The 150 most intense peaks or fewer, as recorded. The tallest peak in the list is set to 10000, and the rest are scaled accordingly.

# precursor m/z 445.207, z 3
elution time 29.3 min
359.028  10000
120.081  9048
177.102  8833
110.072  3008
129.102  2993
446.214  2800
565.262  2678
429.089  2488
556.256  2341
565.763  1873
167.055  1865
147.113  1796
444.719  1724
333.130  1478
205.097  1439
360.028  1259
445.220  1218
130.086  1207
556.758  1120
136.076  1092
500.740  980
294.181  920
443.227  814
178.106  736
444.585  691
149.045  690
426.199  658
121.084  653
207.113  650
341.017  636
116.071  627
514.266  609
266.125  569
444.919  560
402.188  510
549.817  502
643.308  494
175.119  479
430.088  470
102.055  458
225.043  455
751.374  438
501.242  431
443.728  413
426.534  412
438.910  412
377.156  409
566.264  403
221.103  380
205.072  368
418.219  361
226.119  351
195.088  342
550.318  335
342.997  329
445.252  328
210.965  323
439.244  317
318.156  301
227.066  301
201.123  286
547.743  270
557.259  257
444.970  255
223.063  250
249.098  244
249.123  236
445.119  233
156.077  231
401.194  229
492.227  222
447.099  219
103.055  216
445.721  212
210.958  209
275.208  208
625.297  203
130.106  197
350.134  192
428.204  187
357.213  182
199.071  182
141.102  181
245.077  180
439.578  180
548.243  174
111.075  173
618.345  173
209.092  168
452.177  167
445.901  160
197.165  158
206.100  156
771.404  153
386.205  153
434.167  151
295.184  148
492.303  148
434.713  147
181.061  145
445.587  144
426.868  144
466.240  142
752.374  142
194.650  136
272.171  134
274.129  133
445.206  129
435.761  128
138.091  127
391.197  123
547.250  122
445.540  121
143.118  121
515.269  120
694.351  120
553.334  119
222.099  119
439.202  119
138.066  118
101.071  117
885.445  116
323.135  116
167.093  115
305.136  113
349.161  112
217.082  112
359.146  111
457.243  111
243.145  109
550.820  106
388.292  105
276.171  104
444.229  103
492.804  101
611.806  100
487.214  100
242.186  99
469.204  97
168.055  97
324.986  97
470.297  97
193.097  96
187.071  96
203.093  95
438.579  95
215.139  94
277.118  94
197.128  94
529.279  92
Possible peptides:
1) GFEDNKEGYFK - 99%
Modified residues: none | Molecular formula: C61H84N14O20 | Monoisotopic mass: 1332.5986 Da | Bonds covered: 10 of 10 | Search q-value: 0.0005
Fragment assignments: 120.081 -> Imm-F | 177.102 -> a2 | 129.102 -> y1-H2O | 565.262 -> y9^2+ | 556.256 -> y9-H2O^2+ | 565.763 -> y9^2+ iso1 | 147.113 -> y1 | 205.097 -> b2 | 130.086 -> y1-NH3 | 556.758 -> y9-H2O^2+ iso1 | 136.076 -> Imm-Y | 500.740 -> y8^2+ | 294.181 -> y2 | 443.227 -> y7^2+ | 178.106 -> a2 iso1 | 426.199 -> y10^3+ | 121.084 -> Imm-F iso1 | 514.266 -> y4 | 643.308 -> y5 | 102.055 -> Imm-E | 501.242 -> y8^2+ iso1 | 443.728 -> y7^2+ iso1 | 426.534 -> y10^3+ iso1 | 566.264 -> y9^2+ iso2 | 227.066 -> ED-H2O internal | 557.259 -> y9-H2O^2+ iso2 | 249.123 -> y4-NH3^2+ | 492.227 -> y8-NH3^2+ | 625.297 -> y5-H2O | 130.106 -> y1-H2O iso1 | 350.134 -> EGY internal | 245.077 -> ED internal | 206.100 -> b2 iso1 | 771.404 -> y6 | 386.205 -> y6^2+ | 295.184 -> y2 iso1 | 434.713 -> y7-NH3^2+ | 426.868 -> y10^3+ iso2 | 445.206 -> precursor^3+ | 445.540 -> precursor^3+ iso1 | 515.269 -> y4 iso1 | 439.202 -> precursor-H2O^3+ | 885.445 -> y7 | 217.082 -> ED-CO internal | 457.243 -> y3 | 243.145 -> NK internal | 276.171 -> y2-H2O | 444.229 -> y7^2+ iso2 | 487.214 -> EDNK internal | 187.071 -> EG internal | 277.118 -> FE internal

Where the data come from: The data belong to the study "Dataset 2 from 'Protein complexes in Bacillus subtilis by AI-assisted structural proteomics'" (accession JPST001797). The sample originates from Bacillus subtilis subsp. subtilis str. 168. Sample conditions: strain: 168; material: cell debris (insoluble fraction); treatment: in-cell crosslinking with DSSO; fraction: SCX 14. The peptides result from digestion with trypsin. The instrument was Q Exactive HF.